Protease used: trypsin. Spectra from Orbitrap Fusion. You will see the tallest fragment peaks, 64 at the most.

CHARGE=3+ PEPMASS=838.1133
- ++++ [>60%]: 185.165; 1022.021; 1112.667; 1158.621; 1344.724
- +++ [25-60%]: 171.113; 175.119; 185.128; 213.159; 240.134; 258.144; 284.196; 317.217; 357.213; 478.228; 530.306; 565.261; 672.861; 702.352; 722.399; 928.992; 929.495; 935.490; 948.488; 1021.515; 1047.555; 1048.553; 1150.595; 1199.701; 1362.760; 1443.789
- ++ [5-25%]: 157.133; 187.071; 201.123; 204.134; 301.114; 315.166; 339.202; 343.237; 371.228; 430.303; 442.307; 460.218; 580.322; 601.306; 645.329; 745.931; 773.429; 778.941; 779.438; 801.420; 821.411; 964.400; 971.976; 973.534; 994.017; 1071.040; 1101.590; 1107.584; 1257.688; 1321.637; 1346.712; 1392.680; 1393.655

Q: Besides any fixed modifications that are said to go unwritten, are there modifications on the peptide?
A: No, there is none to report.

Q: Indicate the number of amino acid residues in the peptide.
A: Residue count: 26.

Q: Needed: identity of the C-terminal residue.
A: Arginine (R)

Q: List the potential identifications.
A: VLSGLGEGNEIVSVGGASLKDGQAVR
Assignment confidence: 99%

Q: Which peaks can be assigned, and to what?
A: 175.119: y1, 530.306: y5, 645.329: y6, 773.429: y7, 973.534: y9, 1101.590: y11, 1158.621: y12, 1257.688: y13, 1344.724: y14, 672.861: y14++, 1443.789: y15, 722.399: y15++, 778.941: y16++, 928.992: y19++, 1022.021: y21++, 1150.595: y24++, 213.159: b2, 357.213: b4, 339.202: b4-H2O, 185.165: a2, 171.113: internal-GL, 201.123: internal-LS, 240.134: internal-LSG-H2O, 258.144: internal-LSG, 301.114: internal-EGN, 371.228: internal-LSGL, 779.438: y16++ iso1, 929.495: y19++ iso1
Probable second peptide in the scan: GEKYSPSQISAVILGK, 2+, precursor 838.97. Ions: 187.071: b2, 204.134: y2, 315.166: b3, 317.217: y3, 430.303: y4, 478.228: b4, 565.261: b5, 1112.667: y11, 1199.701: y12, 1362.760: y13